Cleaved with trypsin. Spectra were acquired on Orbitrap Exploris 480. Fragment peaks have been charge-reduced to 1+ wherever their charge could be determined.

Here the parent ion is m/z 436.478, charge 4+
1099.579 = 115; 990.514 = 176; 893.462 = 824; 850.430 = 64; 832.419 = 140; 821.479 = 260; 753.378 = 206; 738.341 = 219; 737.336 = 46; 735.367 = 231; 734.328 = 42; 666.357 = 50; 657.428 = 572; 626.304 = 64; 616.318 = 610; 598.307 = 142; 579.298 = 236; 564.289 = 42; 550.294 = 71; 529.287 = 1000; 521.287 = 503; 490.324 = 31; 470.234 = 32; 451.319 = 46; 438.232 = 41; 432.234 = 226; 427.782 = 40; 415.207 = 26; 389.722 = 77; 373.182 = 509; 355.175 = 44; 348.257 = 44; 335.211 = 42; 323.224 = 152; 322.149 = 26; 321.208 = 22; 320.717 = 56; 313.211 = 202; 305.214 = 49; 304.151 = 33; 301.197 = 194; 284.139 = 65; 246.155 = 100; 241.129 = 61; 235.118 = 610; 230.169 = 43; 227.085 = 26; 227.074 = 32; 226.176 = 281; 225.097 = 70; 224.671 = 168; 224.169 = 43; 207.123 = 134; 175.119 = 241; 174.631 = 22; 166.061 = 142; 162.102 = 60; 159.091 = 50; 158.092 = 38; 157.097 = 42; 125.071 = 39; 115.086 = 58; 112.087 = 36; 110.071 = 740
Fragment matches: 175.119 [y1 +R], 246.155 [y2 +A], 432.234 [y3 +W], 529.287 [y4 +P], 616.318 [y5 +S], 753.378 [y6 +H], 850.430 [y7 +P], 521.287 [b2 +[+304.2071]-TD], 389.722 [b4 2+ +TR], 893.462 [b5 +D], 990.514 [b6 +P], 564.289 [b7 2+ +H], 158.092 [y1-NH3], 415.207 [y3-NH3], 598.307 [y5-H2O], 735.367 [y6-H2O], 832.419 [y7-H2O], 438.232 [b5-H2O 2+], 207.123 [int. PH-CO], 225.097 [int. HS], 235.118 [int. PH], 284.139 [int. PW], 322.149 [int. PHS], 355.175 [int. PWA], 373.182 [int. DTR], 470.234 [int. TRDP], 110.071 [imm. H], 112.087 [imm. R-NH3], 159.091 [imm. W], 305.214 [whole tag]
Top hit: [+304.2071]-TDTRDPHSPWAR [99%]
Modified residues: a TMTpro tag on the N-terminus
Elemental formula: C69[13C]7H116N22[15N]2O23
Backbone bonds with an ion: 9 of 11
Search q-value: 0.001